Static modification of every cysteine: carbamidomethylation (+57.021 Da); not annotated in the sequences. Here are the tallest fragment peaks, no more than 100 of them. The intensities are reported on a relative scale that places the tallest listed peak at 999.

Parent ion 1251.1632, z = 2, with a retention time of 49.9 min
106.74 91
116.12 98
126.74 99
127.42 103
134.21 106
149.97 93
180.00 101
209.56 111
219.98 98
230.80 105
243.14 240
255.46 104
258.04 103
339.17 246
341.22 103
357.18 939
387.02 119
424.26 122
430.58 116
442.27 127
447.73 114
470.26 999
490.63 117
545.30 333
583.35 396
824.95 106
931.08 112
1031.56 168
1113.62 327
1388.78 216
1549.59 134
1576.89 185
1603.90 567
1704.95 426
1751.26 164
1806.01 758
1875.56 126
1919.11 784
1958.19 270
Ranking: {"ELNLILTTGGTGFAPRDVTPEATK": "good, 90%"}
Elemental formula: C110H181N29O37
Monoisotopic mass: 2500.3173 Da
Share of listed intensity explained: 41%
Backbone bonds with an ion: 7 of 23
Protein match: Gephyrin (GPHN, Q9NQX3)
Position in protein: 78-101
Taxon: Homo sapiens
Observed mass: 2500.312 Da
Peak annotations: 545.30 is y5; 243.14 is b2; 357.18 is b3; 470.26 is b4; 583.35 is b5; 1113.62 is b11; 1388.78 is b14; 339.17 is b3-H2O; 442.27 is a4; 341.22 is internal-LNL

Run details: Sampled organism(s): Homo sapiens. The digestion used trypsin. Dissociation method: HCD.